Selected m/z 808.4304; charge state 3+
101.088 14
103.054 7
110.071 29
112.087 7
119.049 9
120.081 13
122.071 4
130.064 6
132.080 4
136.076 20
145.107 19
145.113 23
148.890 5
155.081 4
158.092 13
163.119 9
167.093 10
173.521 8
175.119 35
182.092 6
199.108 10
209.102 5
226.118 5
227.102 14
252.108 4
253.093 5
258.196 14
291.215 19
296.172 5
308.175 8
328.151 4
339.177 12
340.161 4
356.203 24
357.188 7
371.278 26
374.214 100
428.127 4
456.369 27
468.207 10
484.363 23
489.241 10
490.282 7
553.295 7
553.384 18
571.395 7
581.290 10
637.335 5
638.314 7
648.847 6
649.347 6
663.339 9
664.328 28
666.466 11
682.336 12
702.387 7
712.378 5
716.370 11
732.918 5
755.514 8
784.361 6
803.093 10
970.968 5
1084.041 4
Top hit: (itraq4)-ILISLATGHREEGGENLDQAR
Confidence: near certain
Modified residues: an iTRAQ 4-plex tag on the N-terminus; Molecular formula: C99[13C]3H171N32[15N]O35; Precursor mass error: +0.3 ppm; Backbone bonds with an ion: 11 of 20; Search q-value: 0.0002
Identified fragments:
101.088 14 unassigned
103.054 7 unassigned
110.071 29 imm. H
112.087 7 imm. R-NH3
119.049 9 unassigned
120.081 13 unassigned
122.071 4 unassigned
130.064 6 unassigned
132.080 4 unassigned
136.076 20 unassigned
145.107 19 unassigned
145.113 23 unassigned
148.890 5 unassigned
155.081 4 unassigned
158.092 13 y1-NH3
163.119 9 unassigned
167.093 10 unassigned
173.521 8 unassigned
175.119 35 y1
182.092 6 unassigned
199.108 10 unassigned
209.102 5 unassigned
226.118 5 unassigned
227.102 14 unassigned
252.108 4 unassigned
253.093 5 unassigned
258.196 14 b1
291.215 19 unassigned
296.172 5 unassigned
308.175 8 unassigned
328.151 4 unassigned
339.177 12 unassigned
340.161 4 unassigned
356.203 24 y3-H2O
357.188 7 y3-NH3
371.278 26 b2
374.214 100 y3
428.127 4 unassigned
456.369 27 a3
468.207 10 unassigned
484.363 23 b3
489.241 10 y4
490.282 7 unassigned
553.295 7 unassigned
553.384 18 b4-H2O
571.395 7 b4
581.290 10 unassigned
637.335 5 unassigned
638.314 7 unassigned
648.847 6 unassigned
649.347 6 unassigned
663.339 9 unassigned
664.328 28 unassigned
666.466 11 b5-H2O
682.336 12 unassigned
702.387 7 unassigned
712.378 5 unassigned
716.370 11 y6
732.918 5 b12(2+)
755.514 8 b6
784.361 6 y14(2+)
803.093 10 unassigned
970.968 5 unassigned
1084.041 4 unassigned

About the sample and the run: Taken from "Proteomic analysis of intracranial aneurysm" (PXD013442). The specimen is from Homo sapiens. Peptides were produced with trypsin as the protease. Measured on LTQ Orbitrap (HCD).